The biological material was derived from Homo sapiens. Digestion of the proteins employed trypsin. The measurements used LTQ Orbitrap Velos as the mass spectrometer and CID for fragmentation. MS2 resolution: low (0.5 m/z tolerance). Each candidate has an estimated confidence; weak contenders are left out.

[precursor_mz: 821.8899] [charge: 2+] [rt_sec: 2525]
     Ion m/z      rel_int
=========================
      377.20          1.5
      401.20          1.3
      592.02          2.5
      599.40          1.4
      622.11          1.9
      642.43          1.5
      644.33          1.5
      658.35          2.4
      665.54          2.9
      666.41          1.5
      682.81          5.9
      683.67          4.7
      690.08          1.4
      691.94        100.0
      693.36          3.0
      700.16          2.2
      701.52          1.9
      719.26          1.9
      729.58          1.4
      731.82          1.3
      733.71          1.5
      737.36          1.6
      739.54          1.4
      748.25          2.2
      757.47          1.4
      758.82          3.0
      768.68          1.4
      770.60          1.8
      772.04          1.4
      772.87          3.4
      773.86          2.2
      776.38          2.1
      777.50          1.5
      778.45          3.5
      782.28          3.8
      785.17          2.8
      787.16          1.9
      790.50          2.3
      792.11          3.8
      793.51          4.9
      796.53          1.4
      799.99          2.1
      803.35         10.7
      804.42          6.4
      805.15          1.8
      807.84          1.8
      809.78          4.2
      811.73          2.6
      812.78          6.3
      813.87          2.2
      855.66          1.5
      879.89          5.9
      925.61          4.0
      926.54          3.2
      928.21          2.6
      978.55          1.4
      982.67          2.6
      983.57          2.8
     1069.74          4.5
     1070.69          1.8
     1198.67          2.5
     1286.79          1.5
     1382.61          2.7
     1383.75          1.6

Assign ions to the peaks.
665.54 (y6), 925.61 (y8), 982.67 (y9), 1069.74 (y10), 691.94 (y13^2), 666.41 (y6 M+1), 1070.69 (y10 M+1)

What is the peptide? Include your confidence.
FLPSESGPYGYSNPK
Estimated confidence: confident

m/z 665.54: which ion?
m/z 665.54: y6, the last 6 residues (GYSNPK), charge 1+.

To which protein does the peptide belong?
Transcription factor Jun (JUN, P05412), residues 18 to 32.

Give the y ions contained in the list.
y6, y8, y9, y10 and y13.

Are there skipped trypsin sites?
No missed sites.